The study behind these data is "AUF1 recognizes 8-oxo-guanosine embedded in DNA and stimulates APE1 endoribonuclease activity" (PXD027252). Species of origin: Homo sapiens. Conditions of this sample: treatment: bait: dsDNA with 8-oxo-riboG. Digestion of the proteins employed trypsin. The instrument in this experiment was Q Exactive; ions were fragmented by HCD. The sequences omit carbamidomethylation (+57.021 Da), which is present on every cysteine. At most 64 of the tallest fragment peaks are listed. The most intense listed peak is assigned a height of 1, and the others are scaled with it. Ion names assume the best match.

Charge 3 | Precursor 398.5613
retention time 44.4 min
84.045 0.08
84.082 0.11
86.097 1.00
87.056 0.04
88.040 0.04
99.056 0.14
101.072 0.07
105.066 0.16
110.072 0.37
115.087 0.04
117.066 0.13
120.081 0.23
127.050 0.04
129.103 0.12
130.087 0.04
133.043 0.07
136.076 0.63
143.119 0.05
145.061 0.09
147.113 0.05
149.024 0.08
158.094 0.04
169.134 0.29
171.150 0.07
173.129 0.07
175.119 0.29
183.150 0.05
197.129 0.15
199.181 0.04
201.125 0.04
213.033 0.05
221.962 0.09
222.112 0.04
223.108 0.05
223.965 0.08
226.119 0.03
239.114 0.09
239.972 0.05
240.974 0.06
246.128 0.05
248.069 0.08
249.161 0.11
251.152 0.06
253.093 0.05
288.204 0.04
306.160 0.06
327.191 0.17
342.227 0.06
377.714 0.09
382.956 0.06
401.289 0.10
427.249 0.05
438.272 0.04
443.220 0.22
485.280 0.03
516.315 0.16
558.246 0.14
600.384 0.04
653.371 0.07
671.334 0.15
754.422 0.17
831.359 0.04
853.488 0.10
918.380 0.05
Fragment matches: 86.097 (imm. L/I), 110.072 (imm. H), 175.119 (y1), 754.422 (y6), 327.191 (y5++), 516.315 (y4), 117.066 (a2), 853.488 (y7), 401.289 (y3), 377.714 (y6++), 145.061 (b2), 653.371 (y5), 427.249 (y7++), 127.050 (b2-H2O), 158.094 (y1-NH3), 88.040 (imm. D), 288.204 (y2)
Putative peptide: GSPVVTHDLLR 99%
Mods: none | Molecular formula: C52H88N16O16 | Precursor error: +4.7 ppm | Bond coverage: 8 of 10 | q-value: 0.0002 | Protein: E3 ubiquitin-protein ligase HECTD1 (HECTD1, Q9ULT8) | Species: Homo sapiens